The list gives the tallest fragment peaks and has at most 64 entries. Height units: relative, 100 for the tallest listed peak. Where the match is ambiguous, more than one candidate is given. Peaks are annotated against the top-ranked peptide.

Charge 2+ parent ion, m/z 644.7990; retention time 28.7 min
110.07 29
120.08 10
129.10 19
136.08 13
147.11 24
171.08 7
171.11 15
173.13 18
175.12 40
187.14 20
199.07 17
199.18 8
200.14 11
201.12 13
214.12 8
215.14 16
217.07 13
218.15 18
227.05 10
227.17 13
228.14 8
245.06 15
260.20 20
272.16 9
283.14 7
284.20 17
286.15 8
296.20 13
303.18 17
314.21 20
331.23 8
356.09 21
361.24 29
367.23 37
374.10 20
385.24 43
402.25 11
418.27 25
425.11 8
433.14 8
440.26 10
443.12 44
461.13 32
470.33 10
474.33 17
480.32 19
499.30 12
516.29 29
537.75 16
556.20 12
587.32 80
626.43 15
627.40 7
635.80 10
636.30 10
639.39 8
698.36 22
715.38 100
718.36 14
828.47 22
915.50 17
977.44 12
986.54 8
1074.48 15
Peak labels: y1 +R = 175.12, y2 +Q = 303.18, y3 +V = 402.25, y4 +N = 516.29, y5 +A = 587.32, y6 +Q = 715.38, y7 +L = 828.47, y8 +S = 915.50, b2 +C[Pyro-carbamidomethyl]T = 245.06, b3 +E = 374.10, b4 +S = 461.13, y2-17 = 286.15, y6-17 = 698.36, b2-18 = 227.05, b3-18 = 356.09, b4-18 = 443.12, b5-18 = 556.20, a2 = 217.07, a4 = 433.14, parent-18^2 = 635.80, int(SL-28) = 173.13, int(VQ-28) = 200.14, int(SL) = 201.12, int(NV) = 214.12, int(VQ) = 228.14, parent-18^2 isotope = 636.30
Best match: C[Pyro-carbamidomethyl]TESLQANVQR [moderate, 75%]
Precursor neutral mass: 1287.583 Da

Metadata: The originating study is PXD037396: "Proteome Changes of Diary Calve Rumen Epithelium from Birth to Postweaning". Species sampled: Bos taurus. Recorded for this sample: strain: Holstein; material: rumen epithelium. Digestion: trypsin. Peptides were fragmented with HCD and the spectra were recorded on Q Exactive HF.